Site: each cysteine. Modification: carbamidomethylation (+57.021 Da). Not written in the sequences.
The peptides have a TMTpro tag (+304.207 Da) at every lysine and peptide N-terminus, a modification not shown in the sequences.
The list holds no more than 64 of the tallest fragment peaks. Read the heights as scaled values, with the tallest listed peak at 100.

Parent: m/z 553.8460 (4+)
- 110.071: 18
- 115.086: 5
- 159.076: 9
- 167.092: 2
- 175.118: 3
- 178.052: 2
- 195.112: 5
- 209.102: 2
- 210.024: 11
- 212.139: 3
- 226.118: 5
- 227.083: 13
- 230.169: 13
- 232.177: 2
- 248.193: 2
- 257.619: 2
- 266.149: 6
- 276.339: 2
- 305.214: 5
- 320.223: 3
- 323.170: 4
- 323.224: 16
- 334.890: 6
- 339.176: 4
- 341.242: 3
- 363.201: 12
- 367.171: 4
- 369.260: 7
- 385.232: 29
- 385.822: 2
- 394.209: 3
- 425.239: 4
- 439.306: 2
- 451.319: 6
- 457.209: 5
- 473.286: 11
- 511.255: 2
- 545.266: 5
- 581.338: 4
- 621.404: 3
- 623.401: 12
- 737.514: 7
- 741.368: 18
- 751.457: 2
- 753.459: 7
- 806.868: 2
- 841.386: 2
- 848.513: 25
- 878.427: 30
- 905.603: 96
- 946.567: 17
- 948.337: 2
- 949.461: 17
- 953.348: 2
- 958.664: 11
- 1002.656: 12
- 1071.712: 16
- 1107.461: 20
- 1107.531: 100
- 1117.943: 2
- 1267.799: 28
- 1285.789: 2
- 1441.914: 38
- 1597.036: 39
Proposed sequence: KPAPPPAPPQATK 99%
Modifications: only the fixed ones
Monoisotopic mass: 2211.3561 Da
Mass error: -0.5 ppm
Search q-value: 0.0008
Labelled peaks: y1 at 451.319, y3 at 623.401, y4 at 751.457, y5 at 848.513, y6^2 at 473.286, b1 at 737.514, b1^2 at 369.260, b3 at 905.603, b4 at 1002.656, b7 at 1267.799, internal PAP at 266.149, internal PPQ at 323.170, internal PAPP at 363.201, internal APPQ at 394.209, cleaved tag at 305.214

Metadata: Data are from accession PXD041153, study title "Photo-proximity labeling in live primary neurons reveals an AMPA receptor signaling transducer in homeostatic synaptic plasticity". This one is from Rattus norvegicus. Antibody-directed photo-proximity biotinylation in live neurons, streptavidin enrichment, digestion, TMT labelling and fractionation; nanoLC C18 120 min gradient on Orbitrap Exploris 480 with FAIMS (-50/-57/-64 V), positive DDA, HCD. Experimental condition: material: primary neurons. The peptides result from digestion with trypsin. Spectrometer: Orbitrap Exploris 480. These are deconvoluted peaks, so an ion of higher charge, the precursor included, can appear at its 1+ m/z.